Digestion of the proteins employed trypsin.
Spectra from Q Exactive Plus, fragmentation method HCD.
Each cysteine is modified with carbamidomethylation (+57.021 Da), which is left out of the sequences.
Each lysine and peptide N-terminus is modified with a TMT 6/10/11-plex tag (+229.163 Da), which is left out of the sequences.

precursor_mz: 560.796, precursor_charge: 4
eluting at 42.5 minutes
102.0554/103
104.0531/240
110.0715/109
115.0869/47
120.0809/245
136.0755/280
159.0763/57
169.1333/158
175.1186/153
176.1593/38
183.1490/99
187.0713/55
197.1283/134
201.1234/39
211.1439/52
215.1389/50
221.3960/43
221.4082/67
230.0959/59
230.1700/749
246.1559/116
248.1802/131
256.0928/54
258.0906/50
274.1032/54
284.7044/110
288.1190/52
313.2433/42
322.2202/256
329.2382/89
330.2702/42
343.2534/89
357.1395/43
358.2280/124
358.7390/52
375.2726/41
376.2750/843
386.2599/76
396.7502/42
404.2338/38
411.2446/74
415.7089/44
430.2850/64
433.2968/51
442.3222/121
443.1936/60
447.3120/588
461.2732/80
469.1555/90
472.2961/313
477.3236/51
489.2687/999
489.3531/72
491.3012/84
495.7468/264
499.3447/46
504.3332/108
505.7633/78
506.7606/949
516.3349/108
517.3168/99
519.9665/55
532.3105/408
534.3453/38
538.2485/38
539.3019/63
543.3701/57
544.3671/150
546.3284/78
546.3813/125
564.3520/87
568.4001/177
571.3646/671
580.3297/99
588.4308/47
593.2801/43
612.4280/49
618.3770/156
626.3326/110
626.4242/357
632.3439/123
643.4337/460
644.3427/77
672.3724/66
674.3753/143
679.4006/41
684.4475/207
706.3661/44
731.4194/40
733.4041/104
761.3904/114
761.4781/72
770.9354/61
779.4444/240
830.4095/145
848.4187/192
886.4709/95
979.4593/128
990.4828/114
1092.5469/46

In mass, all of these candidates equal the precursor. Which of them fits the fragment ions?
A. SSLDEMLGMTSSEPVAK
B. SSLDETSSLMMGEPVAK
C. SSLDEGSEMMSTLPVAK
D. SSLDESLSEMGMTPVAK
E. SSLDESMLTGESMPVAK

The peptide is SSLDESMLTGESMPVAK (E). Matched b and y ions by option: 9 for A, 9 for B, 9 for C, 10 for D and 12 for E.

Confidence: 99%
Peak annotations: {"376.2750": "y(1)+", "230.1700": "intact tag", "447.3120": "y(2)+", "643.4337": "y(4)+", "322.2202": "y(4)++", "104.0531": "imm M", "848.4187": "b(6)+", "830.4095": "b(6)-H2O+", "979.4593": "b(7)+", "546.3813": "y(3)+", "632.3439": "b(4)+", "761.3904": "b(5)+", "102.0554": "imm E", "517.3168": "b(3)+", "430.2850": "y(2)-NH3+", "274.1032": "internal GES", "256.0928": "internal GES-H2O", "288.1190": "internal TGE", "1092.5469": "b(8)+", "404.2338": "b(2)+"}